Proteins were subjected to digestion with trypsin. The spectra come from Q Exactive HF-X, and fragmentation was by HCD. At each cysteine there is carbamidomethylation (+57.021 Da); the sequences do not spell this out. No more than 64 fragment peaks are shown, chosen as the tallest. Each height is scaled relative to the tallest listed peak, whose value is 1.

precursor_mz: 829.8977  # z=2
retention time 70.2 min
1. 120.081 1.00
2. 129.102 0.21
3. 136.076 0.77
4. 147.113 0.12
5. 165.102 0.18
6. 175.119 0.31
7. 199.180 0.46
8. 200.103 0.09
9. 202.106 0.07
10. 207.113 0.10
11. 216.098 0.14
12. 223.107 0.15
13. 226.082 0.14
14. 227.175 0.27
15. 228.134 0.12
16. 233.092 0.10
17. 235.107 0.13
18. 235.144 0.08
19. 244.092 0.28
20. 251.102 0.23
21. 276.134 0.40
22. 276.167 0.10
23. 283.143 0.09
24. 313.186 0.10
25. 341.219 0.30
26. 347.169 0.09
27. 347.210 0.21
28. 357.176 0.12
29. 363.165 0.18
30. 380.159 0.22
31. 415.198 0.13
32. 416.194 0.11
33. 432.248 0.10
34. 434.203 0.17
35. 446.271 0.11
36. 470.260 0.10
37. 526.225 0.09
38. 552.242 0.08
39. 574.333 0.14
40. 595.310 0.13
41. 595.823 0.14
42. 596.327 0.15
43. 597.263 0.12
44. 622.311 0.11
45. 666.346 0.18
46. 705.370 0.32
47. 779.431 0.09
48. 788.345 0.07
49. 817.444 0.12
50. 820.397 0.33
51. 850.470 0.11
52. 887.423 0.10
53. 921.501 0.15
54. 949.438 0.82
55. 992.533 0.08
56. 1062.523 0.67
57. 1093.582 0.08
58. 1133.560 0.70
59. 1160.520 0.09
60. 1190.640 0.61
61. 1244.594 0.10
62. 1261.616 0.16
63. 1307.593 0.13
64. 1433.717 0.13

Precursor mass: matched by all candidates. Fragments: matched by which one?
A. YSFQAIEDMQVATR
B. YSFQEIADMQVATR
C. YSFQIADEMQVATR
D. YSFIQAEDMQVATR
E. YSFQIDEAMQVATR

Option A, YSFQAIEDMQVATR. The b and y ion matches total 13 for A, 11 for B, 11 for C, 10 for D and 10 for E.

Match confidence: 0.99
Annotation:
m/z 120.081: F immonium
m/z 136.076: Y immonium
m/z 175.119: y1
m/z 200.103: QA internal
m/z 207.113: SF-28 internal
m/z 223.107: a2
m/z 228.134: QV internal
m/z 233.092: b2-18
m/z 235.107: SF internal
m/z 251.102: b2
m/z 276.134: FQ internal
m/z 276.167: y2
m/z 313.186: QAI internal
m/z 347.169: FQA internal
m/z 363.165: SFQ internal
m/z 380.159: b3-18
m/z 434.203: SFQA internal
m/z 446.271: y4
m/z 526.225: b4
m/z 574.333: y5
m/z 597.263: b5
m/z 622.311: y11-18(2+)
m/z 705.370: y6
m/z 820.397: y7
m/z 949.438: y8
m/z 1062.523: y9
m/z 1133.560: y10
m/z 1244.594: y11-17
m/z 1261.616: y11